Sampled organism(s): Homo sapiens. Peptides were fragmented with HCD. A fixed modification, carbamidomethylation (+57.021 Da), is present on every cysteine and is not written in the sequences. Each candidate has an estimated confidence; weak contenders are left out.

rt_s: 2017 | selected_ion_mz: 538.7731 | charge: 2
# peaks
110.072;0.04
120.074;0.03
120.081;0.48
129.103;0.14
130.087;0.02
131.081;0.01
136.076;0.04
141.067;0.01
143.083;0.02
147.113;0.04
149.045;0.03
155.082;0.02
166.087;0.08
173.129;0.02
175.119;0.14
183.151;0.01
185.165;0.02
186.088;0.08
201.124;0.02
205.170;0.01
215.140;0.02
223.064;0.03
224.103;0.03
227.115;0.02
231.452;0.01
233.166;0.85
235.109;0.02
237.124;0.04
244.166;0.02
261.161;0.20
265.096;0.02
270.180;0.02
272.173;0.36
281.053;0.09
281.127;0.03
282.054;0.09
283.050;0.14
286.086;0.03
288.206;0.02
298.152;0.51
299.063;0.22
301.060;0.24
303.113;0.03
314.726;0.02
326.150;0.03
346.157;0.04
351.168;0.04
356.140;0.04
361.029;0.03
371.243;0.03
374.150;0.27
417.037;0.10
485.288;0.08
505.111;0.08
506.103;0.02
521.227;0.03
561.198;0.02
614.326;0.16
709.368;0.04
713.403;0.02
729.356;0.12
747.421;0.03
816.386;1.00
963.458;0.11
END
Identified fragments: y1 at 175.119, y2 at 272.173, y3 at 371.243, y4 at 485.288, y5 at 614.326, y6 at 729.356, y7 at 816.386, y8 at 963.458, b2 at 261.161, a2 at 233.166, internal FS at 235.109, imm F at 120.081
Ranked matches:
  LFSDENVPR (firm, 99%)
Molecular formula: C47H73N13O16 | Theoretical neutral mass: 1075.5298 Da | Cleavages seen: 8 of 8 | Protein: Myb-binding protein 1A (MYBBP1A, Q9BQG0) | Position in protein: 238-246 | Order not shown by the fragments: none